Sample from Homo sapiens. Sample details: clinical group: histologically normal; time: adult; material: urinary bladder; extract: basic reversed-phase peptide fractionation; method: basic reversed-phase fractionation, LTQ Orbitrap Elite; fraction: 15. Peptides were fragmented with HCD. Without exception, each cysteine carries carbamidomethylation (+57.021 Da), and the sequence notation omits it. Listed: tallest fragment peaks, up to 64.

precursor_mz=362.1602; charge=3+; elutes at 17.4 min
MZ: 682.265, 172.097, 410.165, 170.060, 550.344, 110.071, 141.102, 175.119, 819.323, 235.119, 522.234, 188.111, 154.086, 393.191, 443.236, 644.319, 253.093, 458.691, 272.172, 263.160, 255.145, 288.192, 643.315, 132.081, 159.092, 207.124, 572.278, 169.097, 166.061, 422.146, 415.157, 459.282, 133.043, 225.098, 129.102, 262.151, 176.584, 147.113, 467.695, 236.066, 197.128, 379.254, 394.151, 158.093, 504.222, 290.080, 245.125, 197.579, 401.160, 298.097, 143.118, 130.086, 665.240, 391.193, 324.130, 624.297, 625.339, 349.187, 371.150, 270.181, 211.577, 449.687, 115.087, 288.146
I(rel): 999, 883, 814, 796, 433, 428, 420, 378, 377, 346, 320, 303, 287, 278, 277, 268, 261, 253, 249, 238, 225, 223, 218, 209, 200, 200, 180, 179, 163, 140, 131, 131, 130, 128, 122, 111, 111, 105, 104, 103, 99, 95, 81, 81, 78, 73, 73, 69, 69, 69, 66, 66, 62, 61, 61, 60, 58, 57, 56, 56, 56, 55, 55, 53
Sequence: PAPHCEMSR
Match confidence: firm
Alternatives: none
PTMs: only the fixed ones | Chemical formula: C43H69N15O14S2 | Precursor mass error: -0.2 ppm | Explained intensity: 38% | Neutral mass: 1083.459 Da | Residues the ladder does not order: P1-A2
Peak annotations: 110.071 imm H | 133.043 imm C(cam) | 141.102 a2 | 158.093 y1-NH3 | 169.097 b2 | 175.119 y1 | 245.125 y2-NH3 | 262.151 y2 | 393.191 y3 | 401.160 y6-H2O++ | 410.165 y6++ | 449.687 y7-H2O++ | 458.691 y7++ | 504.222 y4-H2O | 522.234 y4 | 665.240 y5-NH3 | 682.265 y5 | 819.323 y6